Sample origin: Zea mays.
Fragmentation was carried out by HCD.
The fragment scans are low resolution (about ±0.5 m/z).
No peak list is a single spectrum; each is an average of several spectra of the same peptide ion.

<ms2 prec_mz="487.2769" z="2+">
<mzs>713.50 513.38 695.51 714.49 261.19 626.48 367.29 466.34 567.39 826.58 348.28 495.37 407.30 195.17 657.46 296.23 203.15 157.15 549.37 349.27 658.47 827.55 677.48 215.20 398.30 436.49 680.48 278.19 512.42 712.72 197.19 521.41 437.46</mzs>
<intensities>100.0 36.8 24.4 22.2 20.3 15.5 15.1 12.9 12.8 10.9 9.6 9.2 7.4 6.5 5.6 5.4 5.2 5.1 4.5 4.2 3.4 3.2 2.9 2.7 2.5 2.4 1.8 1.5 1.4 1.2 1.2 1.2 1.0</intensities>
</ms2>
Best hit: FLSIAGHTK 99%
Mods: none | Chemical formula: C45H72N12O12 | Calculated monoisotopic mass: 972.5393 Da | Matched intensity: 74% | Bond coverage: 5 of 8 | Order taken from the database: A5-T8
Ion assignments: 261.19 is b2 | 348.28 is b3 | 367.29 is y3-H2O | 495.37 is y5-H2O | 513.38 is y5 | 626.48 is y6 | 695.51 is y7-H2O | 713.50 is y7 | 714.49 is y7 13C | 826.58 is y8 | 827.55 is b8